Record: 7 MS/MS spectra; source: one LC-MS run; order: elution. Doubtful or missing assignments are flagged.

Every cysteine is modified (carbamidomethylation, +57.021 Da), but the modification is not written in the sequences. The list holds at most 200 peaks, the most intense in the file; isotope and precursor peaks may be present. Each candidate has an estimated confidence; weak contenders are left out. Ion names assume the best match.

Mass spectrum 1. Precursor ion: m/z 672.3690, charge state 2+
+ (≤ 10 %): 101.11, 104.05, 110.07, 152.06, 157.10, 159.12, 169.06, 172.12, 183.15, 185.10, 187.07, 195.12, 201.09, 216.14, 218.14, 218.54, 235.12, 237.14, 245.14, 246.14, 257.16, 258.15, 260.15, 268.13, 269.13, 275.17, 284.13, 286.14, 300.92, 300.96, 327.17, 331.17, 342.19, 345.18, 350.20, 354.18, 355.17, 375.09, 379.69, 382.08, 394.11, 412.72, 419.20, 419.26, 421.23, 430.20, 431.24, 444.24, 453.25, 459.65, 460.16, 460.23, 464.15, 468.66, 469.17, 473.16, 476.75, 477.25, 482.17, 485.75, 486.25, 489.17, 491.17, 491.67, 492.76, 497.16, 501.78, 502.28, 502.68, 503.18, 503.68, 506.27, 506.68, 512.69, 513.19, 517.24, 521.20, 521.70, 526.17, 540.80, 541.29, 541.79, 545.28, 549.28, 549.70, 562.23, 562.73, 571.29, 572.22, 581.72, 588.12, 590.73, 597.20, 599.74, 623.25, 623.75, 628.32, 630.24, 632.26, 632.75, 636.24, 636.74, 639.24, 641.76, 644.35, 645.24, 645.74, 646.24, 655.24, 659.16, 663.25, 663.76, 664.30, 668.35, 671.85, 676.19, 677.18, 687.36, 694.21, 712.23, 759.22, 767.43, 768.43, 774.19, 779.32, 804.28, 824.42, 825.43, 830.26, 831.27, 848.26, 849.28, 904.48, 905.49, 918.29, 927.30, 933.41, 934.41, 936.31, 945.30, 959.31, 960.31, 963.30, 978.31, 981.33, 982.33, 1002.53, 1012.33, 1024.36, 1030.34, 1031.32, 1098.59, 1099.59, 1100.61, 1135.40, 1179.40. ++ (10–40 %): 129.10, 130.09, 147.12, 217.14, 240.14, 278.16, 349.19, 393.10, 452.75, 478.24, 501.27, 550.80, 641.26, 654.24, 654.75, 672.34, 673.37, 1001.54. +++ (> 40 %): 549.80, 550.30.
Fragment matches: 101.11 (Imm-K); 104.05 (Imm-M); 110.07 (Imm-H); 129.10 (y1-H2O+); 130.09 (y1-NH3+); 147.12 (y1+); 217.14 (a2+); 218.14 (a2+ iso1); 245.14 (b2+); 257.16 (y2-H2O+); 258.15 (y2-NH3+); 275.17 (y2+); 342.19 (b3+); 421.23 (b4-H2O+); 431.24 (PPHV internal); 444.24 (y8-NH3++); 452.75 (y8++); 453.25 (y8++ iso1); 492.76 (y9-NH3++); 501.27 (y9++); 501.78 (y9++ iso1); 502.28 (PPHVA internal); 541.29 (y10-NH3++); 541.79 (y10-NH3++ iso1); 549.80 (y10++); 550.30 (y10++ iso1); 550.80 (y10++ iso2); 668.35 (y6+); 767.43 (y7+); 768.43 (y7+ iso1); 904.48 (y8+); 905.49 (y8+ iso1); 1001.54 (y9+); 1098.59 (y10+); 1099.59 (y10+ iso1)
Peptide: MLPPHVANAHQK via the M+1 peak, 0.99
Formula: C59H95N19O15S; Order not fixed by the main ion series: M1-L2, A7-H10

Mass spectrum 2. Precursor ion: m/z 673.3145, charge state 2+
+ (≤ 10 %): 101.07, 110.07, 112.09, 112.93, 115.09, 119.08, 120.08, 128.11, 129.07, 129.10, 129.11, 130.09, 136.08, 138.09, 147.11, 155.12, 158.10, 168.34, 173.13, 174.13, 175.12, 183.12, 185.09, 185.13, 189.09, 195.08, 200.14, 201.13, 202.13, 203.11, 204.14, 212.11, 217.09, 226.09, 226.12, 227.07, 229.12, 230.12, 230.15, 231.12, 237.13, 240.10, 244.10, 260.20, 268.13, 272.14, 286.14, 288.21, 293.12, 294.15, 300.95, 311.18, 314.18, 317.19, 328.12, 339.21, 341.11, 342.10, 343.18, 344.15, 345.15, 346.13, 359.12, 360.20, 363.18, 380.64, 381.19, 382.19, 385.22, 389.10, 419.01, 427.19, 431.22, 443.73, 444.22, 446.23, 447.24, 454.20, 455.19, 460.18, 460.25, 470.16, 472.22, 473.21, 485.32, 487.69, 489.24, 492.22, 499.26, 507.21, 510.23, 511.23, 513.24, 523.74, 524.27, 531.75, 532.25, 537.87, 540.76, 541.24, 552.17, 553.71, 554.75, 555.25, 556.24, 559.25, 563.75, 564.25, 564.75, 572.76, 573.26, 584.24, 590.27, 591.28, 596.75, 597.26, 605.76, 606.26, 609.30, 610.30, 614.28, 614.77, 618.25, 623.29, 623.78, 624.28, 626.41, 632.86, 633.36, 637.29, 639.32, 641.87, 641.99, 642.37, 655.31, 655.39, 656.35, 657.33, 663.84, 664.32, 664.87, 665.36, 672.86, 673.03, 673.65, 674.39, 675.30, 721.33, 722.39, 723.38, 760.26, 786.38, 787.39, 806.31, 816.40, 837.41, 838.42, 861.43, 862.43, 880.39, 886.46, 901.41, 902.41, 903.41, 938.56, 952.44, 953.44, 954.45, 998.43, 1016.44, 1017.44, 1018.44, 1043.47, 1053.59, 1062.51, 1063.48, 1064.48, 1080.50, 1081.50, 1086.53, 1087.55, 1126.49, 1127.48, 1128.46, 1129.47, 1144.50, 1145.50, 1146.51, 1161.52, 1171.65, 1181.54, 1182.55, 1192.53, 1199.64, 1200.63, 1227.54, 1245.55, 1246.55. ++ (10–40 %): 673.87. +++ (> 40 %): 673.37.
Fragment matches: 101.07 (Imm-Q); 129.10 (y1-H2O+); 130.09 (y1-NH3+); 136.08 (Imm-Y); 147.11 (y1+); 173.13 (a2+); 174.13 (a2+ iso1); 183.12 (b2-H2O+); 189.09 (ES-CO internal); 201.13 (b2+); 202.13 (b2+ iso1); 212.11 (TQ-H2O internal); 217.09 (ES internal); 229.12 (DL internal); 230.12 (TQ internal); 230.15 (y2-CH4SO+); 231.12 (TQ internal iso1); 244.10 (QD internal); 293.12 (YE internal); 294.15 (y2+); 311.18 (b3-H2O+); 317.19 (y3-CH4SO+); 344.15 (DDL internal); 345.15 (TQD internal); 359.12 (QDD internal); 363.18 (y3-H2O+); 381.19 (y3+); 382.19 (y3+ iso1); 427.19 (b4-NH3+); 444.22 (b4+); 446.23 (y4-CH4SO+); 447.24 (y4-CH4SO+ iso1); 460.18 (TQDD internal); 492.22 (y4-H2O+); 507.21 (DDLY internal); 510.23 (y4+); 511.23 (y4+ iso1); 559.25 (b5+); 563.75 (y9-H2O++); 564.25 (y9-H2O++ iso1); 564.75 (y9-H2O++ iso2); 572.76 (y9++); 573.26 (y9++ iso1); 609.30 (y5-CH4SO+); 610.30 (y5-CH4SO+ iso1); 614.28 (y10-H2O++); 614.77 (y10-H2O++ iso1); 655.31 (b6-NH3+); 722.39 (y6-CH4SO+); 723.38 (y6-CH4SO+ iso1); 786.38 (y6+); 787.39 (y6+ iso1); 837.41 (y7-CH4SO+); 838.42 (y7-CH4SO+ iso1); 901.41 (y7+); 902.41 (y7+ iso1); 903.41 (y7+ iso2); 952.44 (y8-CH4SO+); 953.44 (y8-CH4SO+ iso1); 954.45 (y8-CH4SO+ iso2); 998.43 (y8-H2O+); 1016.44 (y8+); 1017.44 (y8+ iso1); 1018.44 (y8+ iso2); 1080.50 (y9-CH4SO+); 1081.50 (y9-CH4SO+ iso1); 1126.49 (y9-H2O+); 1127.48 (y9-NH3+); 1144.50 (y9+); 1145.50 (y9+ iso1); 1146.51 (y9+ iso2); 1181.54 (y10-CH4SO+); 1182.55 (y10-CH4SO+ iso1); 1227.54 (y10-H2O+); 1245.55 (y10+); 1246.55 (y10+ iso1)
Peptide: VTQDDLYESM(ox)K via the M+1 peak, 0.99
Formula: C56H89N13O23S; Order not fixed by the main ion series: L6-Y7

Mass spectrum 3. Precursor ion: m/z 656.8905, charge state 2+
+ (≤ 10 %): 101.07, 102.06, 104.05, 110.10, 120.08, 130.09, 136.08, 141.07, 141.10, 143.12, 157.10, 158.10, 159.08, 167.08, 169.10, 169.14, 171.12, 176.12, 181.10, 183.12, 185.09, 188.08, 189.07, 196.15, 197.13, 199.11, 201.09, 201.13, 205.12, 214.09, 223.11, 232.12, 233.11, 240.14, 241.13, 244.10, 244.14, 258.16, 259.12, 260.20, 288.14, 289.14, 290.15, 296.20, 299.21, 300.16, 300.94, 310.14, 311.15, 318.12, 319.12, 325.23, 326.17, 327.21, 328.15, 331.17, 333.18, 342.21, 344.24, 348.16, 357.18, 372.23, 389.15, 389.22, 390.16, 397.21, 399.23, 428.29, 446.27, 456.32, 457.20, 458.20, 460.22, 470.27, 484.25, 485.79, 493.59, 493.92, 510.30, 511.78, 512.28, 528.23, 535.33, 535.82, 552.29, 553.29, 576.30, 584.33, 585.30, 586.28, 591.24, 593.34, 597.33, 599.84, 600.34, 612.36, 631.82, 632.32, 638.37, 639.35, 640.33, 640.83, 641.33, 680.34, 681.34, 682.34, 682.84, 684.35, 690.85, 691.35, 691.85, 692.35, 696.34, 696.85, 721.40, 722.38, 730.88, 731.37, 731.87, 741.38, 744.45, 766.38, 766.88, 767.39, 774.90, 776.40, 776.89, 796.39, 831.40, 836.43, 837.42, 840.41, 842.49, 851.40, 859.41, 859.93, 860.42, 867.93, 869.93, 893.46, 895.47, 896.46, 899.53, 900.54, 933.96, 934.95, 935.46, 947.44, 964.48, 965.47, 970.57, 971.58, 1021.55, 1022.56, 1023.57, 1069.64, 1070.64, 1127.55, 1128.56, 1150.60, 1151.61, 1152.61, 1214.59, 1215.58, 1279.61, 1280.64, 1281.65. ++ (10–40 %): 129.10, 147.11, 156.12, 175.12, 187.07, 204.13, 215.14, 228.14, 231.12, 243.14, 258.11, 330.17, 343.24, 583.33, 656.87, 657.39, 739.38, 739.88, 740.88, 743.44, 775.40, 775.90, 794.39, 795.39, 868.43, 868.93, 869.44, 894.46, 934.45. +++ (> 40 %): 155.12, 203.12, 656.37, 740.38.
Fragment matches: 102.06 (Imm-E); 129.10 (y1-H2O+); 130.09 (y1-NH3+); 147.11 (y1+); 215.14 (a2+); 243.14 (b2+); 244.14 (b2+ iso1); 260.20 (y2+); 342.21 (b3+); 470.27 (b5+); 485.79 (y9++); 535.33 (y10++); 535.82 (y10++ iso1); 599.84 (y11++); 600.34 (y11++ iso1); 743.44 (y6+); 744.45 (y6+ iso1); 899.53 (y8+); 900.54 (y8+ iso1); 970.57 (y9+); 971.58 (y9+ iso1); 1069.64 (y10+); 1070.64 (y10+ iso1)
Peptide: LEVAGVPKEELK via the M+1 peak, 0.80 or something else, 0.20

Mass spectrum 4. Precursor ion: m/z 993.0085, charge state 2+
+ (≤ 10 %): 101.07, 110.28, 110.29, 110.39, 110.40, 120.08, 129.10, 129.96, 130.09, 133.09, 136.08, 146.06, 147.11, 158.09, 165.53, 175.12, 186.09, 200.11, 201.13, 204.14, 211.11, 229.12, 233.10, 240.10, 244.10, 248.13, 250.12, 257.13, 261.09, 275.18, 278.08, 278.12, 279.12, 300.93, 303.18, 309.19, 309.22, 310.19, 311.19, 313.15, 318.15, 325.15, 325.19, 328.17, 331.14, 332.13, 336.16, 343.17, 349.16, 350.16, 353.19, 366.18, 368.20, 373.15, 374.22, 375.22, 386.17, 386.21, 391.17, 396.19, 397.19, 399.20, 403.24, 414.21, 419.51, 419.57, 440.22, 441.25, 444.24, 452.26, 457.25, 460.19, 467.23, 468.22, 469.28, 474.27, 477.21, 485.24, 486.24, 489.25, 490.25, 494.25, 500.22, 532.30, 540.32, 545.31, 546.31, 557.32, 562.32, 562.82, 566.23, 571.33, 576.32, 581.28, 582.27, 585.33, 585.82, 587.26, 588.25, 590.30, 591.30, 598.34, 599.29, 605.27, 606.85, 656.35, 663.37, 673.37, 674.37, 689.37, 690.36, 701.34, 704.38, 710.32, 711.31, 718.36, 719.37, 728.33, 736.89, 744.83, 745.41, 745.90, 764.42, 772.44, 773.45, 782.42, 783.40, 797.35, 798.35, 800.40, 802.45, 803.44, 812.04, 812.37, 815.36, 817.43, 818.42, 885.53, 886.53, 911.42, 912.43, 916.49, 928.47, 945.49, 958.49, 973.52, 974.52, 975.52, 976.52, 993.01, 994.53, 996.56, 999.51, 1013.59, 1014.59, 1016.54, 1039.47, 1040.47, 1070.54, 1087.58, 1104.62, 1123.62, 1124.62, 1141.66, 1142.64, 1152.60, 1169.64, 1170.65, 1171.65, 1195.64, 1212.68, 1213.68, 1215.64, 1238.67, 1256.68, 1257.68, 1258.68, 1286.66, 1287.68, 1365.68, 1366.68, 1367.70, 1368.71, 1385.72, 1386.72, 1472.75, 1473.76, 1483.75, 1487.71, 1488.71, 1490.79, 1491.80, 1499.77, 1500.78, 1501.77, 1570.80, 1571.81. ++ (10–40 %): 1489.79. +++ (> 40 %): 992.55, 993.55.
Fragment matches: 101.07 (Imm-Q); 158.09 (y1-NH3+); 175.12 (y1+); 201.13 (a2+); 211.11 (b2-H2O+); 229.12 (b2+); 257.13 (NAA internal); 303.18 (y2+); 325.15 (b3-H2O+); 343.17 (b3+); 368.20 (PVGN internal); 374.22 (y3+); 386.17 (AANE internal); 396.19 (b4-H2O+); 397.19 (b4-H2O+ iso1); 414.21 (b4+); 457.25 (a5+); 467.23 (b5-H2O+); 468.22 (b5-NH3+); 485.24 (b5+); 489.25 (y4+); 490.25 (y4+ iso1); 576.32 (y11-H2O++); 581.28 (b6-H2O+); 582.27 (b6-NH3+); 585.33 (y11++); 590.30 (y5+); 591.30 (y5+ iso1); 599.29 (b6+); 689.37 (y6+); 690.36 (y6+ iso1); 710.32 (b7-H2O+); 711.31 (b7-NH3+); 728.33 (b7+); 797.35 (b8-H2O+); 798.35 (b8-H2O+ iso1); 802.45 (y7+); 815.36 (b8+); 916.49 (y8+); 973.52 (y9+); 974.52 (y9+ iso1); 975.52 (y9+ iso2); 976.52 (y9+ iso3); 1152.60 (y11-NH3+); 1169.64 (y11+); 1170.65 (y11+ iso1); 1171.65 (y11+ iso2); 1238.67 (y12-H2O+); 1256.68 (y12+); 1257.68 (y12+ iso1); 1258.68 (y12+ iso2); 1367.70 (y13-H2O+); 1368.71 (y13-H2O+ iso1); 1385.72 (y13+); 1386.72 (y13+ iso1); 1499.77 (y14+); 1500.78 (y14+ iso1); 1501.77 (y14+ iso2); 1570.80 (y15+); 1571.81 (y15+ iso1)
Peptide: EVNAANESPVGNLVTDAQR via the M+1 peak, 0.99
Formula: C81H134N26O32; Order not fixed by the main ion series: E1-V2, P9-V10

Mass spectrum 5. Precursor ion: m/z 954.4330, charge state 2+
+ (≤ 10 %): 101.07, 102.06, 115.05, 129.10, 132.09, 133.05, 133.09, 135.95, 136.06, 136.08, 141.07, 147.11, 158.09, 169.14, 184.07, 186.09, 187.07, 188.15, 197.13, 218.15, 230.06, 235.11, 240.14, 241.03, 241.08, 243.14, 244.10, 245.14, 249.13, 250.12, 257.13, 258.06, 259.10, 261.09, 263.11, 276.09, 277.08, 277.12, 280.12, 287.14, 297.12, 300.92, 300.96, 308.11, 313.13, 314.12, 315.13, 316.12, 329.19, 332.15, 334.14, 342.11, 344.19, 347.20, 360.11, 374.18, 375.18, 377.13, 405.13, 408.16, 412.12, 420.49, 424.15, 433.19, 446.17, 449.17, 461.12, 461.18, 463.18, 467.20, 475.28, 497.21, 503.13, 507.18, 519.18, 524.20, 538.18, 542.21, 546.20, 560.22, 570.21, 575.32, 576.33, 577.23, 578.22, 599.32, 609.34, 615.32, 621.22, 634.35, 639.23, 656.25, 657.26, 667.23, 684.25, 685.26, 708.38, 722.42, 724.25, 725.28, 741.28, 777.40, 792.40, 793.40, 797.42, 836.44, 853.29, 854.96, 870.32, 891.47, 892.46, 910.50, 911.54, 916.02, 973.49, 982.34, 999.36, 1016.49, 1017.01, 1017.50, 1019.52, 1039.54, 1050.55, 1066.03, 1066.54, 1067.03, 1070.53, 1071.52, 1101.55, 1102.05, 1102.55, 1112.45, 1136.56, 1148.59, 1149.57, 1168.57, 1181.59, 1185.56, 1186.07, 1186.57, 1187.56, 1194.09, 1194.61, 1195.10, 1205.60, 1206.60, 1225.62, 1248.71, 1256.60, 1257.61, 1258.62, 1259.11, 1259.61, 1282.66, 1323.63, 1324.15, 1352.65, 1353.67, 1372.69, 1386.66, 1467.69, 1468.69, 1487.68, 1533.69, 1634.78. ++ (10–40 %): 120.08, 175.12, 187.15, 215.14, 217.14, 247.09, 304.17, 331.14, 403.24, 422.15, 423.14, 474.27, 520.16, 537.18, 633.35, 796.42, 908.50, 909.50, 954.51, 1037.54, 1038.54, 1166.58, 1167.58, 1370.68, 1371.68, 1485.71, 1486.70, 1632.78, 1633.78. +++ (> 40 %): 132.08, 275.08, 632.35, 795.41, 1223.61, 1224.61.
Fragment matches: 102.06 (Imm-E); 120.08 (Imm-F); 133.05 (Imm-C(cam)); 136.08 (Imm-Y); 158.09 (y1-NH3+); 175.12 (y1+); 187.07 (GE internal); 215.14 (EI-CO internal); 235.11 (FD-CO internal); 241.08 (EE-H2O internal); 243.14 (EI internal); 247.09 (a2+); 258.06 (b2-NH3+); 259.10 (EE internal); 263.11 (FD internal); 275.08 (b2+); 276.09 (b2+ iso1); 280.12 (CF-CO internal); 287.14 (y2-NH3+); 304.17 (y2+); 308.11 (CF internal); 316.12 (GEE internal); 329.19 (GTAV internal); 334.14 (FGE internal); 403.24 (y3+); 405.13 (b3-NH3+); 422.15 (b3+); 423.14 (CFD internal); 424.15 (CFD internal iso1); 449.17 (DFGE internal); 474.27 (y4+); 475.28 (y4+ iso1); 519.18 (b4-H2O+); 520.16 (b4-NH3+); 537.18 (b4+); 538.18 (b4+ iso1); 570.21 (CFDF internal); 575.32 (y5+); 576.33 (y5+ iso1); 615.32 (y6-NH3+); 632.35 (y6+); 633.35 (y6+ iso1); 634.35 (y6+ iso2); 667.23 (b5-NH3+); 684.25 (b5+); 685.26 (b5+ iso1); 724.25 (b6-NH3+); 741.28 (b6+); 777.40 (y7-H2O+); 795.41 (y7+); 796.42 (y7+ iso1); 797.42 (y7+ iso2); 853.29 (b7-NH3+); 870.32 (b7+); 891.47 (y8-NH3+); 892.46 (y8-NH3+ iso1); 908.50 (y8+); 909.50 (y8+ iso1); 910.50 (y8+ iso2); 982.34 (b8-NH3+); 999.36 (b8+); 1019.52 (y9-H2O+); 1037.54 (y9+); 1038.54 (y9+ iso1); 1039.54 (y9+ iso2); 1112.45 (b9+); 1166.58 (y10+); 1167.58 (y10+ iso1); 1205.60 (y11-H2O+); 1206.60 (y11-H2O+ iso1); 1223.61 (y11+); 1224.61 (y11+ iso1); 1225.62 (y11+ iso2); 1370.68 (y12+); 1371.68 (y12+ iso1); 1372.69 (y12+ iso2); 1467.69 (y13-H2O+); 1468.69 (y13-H2O+ iso1); 1485.71 (y13+); 1486.70 (y13+ iso1); 1632.78 (y14+); 1633.78 (y14+ iso1); 1634.78 (y14+ iso2)
Peptide: NCFDFGEEIYGTAVER via the M+1 peak, 0.99
Formula: C83H119N21O29S; Order not fixed by the main ion series: N1-C2

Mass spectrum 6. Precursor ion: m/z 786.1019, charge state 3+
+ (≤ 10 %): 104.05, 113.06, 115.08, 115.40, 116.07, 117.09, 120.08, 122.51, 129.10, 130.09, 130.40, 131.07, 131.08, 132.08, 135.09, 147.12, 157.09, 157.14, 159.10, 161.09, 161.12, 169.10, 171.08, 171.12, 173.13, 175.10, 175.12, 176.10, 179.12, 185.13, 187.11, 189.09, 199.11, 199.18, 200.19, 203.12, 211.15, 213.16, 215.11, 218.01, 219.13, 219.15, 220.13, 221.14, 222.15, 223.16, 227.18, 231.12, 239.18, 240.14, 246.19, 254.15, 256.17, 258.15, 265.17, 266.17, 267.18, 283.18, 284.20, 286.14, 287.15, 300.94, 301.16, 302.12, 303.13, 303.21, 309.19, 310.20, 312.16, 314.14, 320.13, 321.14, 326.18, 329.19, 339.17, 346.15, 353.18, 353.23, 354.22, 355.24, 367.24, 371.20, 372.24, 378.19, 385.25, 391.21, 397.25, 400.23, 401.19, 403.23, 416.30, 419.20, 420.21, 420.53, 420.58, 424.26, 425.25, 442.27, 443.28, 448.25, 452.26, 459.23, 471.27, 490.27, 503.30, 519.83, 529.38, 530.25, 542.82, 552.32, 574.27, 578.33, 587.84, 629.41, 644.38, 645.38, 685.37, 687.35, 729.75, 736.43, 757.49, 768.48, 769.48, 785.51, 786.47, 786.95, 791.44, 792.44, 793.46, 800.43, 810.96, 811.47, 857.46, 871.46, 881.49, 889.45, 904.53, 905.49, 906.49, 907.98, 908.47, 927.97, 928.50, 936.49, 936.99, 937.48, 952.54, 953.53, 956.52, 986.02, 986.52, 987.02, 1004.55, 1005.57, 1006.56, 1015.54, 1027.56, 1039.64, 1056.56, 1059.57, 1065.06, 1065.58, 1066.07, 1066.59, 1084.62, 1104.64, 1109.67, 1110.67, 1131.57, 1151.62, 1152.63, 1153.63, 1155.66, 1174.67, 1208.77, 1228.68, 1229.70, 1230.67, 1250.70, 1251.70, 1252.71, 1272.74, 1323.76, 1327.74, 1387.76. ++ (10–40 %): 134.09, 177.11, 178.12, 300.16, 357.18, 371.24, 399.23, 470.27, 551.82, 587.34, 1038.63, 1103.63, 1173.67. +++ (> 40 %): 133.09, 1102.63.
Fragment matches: 104.05 (Imm-M); 175.12 (y1+); 199.18 (a2+); 200.19 (a2+ iso1); 227.18 (b2+); 284.20 (b3+); 367.24 (b4-H2O+); 385.25 (b4+); 403.23 (y3+); 629.41 (y5+); 881.49 (y7+); 907.98 (y17++); 927.97 (y18-NH3++); 936.49 (y18++); 936.99 (y18++ iso1); 952.54 (y8+); 986.02 (y19++); 986.52 (y19++ iso1); 987.02 (y19++ iso2); 1056.56 (y21-NH3++); 1065.06 (y21++); 1228.68 (y10+); 1229.70 (y10+ iso1); 1327.74 (y11+)
Peptide: IIGTVGGGGMANVYLAHDLILDR via the M+1 peak, 0.85 or something else, 0.15
Formula: C104H171N29O31S; Order not fixed by the main ion series: G7-N12, Y14-L15, H17-D18, L21-D22

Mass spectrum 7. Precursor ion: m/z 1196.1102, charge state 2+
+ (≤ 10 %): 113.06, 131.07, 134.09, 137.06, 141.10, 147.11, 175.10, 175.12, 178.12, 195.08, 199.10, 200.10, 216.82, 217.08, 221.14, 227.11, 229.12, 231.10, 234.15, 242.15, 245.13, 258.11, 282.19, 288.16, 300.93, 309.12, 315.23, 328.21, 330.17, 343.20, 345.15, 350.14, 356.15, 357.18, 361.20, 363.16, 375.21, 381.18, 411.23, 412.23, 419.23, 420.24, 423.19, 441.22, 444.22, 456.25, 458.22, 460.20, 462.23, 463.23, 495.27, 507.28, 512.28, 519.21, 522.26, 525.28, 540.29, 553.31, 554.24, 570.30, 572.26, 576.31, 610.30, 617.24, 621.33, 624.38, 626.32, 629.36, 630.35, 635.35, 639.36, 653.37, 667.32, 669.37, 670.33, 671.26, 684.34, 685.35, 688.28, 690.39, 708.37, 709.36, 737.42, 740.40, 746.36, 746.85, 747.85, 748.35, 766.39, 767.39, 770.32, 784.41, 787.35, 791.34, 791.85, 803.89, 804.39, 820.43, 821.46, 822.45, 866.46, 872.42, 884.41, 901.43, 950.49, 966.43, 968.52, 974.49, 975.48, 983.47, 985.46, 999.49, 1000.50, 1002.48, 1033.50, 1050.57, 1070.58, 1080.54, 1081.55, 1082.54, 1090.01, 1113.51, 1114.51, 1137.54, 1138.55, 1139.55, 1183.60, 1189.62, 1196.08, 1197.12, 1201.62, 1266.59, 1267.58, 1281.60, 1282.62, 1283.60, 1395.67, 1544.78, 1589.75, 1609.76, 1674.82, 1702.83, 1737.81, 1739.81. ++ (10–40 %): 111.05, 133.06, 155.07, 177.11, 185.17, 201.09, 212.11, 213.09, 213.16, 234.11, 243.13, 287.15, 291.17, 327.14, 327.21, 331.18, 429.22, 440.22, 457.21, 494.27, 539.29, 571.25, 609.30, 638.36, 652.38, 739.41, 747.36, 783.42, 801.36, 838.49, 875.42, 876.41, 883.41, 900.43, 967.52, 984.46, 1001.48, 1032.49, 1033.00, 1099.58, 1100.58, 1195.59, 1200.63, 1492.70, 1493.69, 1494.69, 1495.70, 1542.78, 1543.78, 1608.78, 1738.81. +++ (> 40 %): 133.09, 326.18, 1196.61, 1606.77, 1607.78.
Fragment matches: 147.11 (y1+); 185.17 (a2+); 213.16 (b2+); 234.15 (y2+); 327.21 (b3+); 381.18 (y3+); 494.27 (y4+); 522.26 (b5-NH3+); 539.29 (b5+); 540.29 (b5+ iso1); 609.30 (y5+); 610.30 (y5+ iso1); 624.38 (a6+); 635.35 (b6-NH3+); 652.38 (b6+); 708.37 (y6+); 746.36 (y13-H2O++); 746.85 (y13-NH3++); 766.39 (b7-NH3+); 783.42 (b7+); 803.89 (y14++); 804.39 (y14++ iso1); 821.46 (y7+); 950.49 (y8+); 983.47 (y17++); 1138.55 (y20++); 1281.60 (y11+); 1492.70 (y13-NH3+); 1589.75 (y14-NH3+); 1606.77 (y14+); 1607.78 (y14+ iso1); 1608.78 (y14+ iso2); 1737.81 (y15+); 1738.81 (y15+ iso1); 1739.81 (y15+ iso2)
Peptide: IVNPDLMPDLSDEELVDLM(ox)SK via the M+2 peak, 0.90
Formula: C102H169N23O38S2; Order not fixed by the main ion series: P8-L10, S11-E13

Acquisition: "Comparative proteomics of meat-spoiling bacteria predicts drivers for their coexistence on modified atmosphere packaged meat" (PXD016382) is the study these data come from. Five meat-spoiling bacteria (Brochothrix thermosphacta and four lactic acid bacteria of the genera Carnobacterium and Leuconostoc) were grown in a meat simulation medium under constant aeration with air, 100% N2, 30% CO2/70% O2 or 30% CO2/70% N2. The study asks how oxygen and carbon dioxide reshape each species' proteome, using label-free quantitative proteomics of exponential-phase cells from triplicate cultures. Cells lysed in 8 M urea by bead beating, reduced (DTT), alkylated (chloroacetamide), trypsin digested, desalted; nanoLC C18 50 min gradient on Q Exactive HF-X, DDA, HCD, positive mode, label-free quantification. enzyme=trypsin. Instrument: Q Exactive HF-X, HCD.